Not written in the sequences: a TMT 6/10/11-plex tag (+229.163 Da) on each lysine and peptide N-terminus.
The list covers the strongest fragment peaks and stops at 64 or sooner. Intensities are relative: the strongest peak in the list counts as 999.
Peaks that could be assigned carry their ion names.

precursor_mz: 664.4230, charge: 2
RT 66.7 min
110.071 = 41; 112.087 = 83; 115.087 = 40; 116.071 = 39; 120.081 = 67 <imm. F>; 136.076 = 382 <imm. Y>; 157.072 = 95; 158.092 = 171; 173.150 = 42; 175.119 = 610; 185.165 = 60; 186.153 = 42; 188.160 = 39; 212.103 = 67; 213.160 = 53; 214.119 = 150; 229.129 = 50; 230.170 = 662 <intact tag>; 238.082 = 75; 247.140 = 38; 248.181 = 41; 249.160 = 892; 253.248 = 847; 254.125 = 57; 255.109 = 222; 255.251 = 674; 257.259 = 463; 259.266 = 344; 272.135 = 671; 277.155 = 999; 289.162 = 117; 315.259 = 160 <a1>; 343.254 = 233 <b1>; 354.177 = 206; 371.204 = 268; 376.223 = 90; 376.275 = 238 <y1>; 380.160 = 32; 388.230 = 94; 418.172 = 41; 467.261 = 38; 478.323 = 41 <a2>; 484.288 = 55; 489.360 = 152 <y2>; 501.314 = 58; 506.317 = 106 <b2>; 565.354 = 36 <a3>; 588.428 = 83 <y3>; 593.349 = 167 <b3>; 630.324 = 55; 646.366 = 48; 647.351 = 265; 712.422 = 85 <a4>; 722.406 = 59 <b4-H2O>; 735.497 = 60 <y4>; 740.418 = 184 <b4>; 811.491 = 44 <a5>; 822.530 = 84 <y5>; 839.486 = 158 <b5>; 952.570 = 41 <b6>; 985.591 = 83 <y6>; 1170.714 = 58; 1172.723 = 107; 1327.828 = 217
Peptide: LYSFVIK [high]
Modifications: only the fixed ones; Monoisotopic mass: 1326.8317 Da; Intensity explained: 27%; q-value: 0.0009; Protein match: CCHC-type domain-containing protein (KIW84_063955, A0A9D4WBE7); Residues: 72-78; Order not fixed by the main ion series: none

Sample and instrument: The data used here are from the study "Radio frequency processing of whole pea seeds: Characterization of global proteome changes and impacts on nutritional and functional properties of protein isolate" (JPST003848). Species: Lathyrus oleraceus subsp. oleraceus. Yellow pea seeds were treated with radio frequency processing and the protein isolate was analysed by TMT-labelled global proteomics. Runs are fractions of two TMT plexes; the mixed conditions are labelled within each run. Recorded for this sample: material: seed protein isolate. Digestion enzyme: trypsin. Acquired on Q Exactive.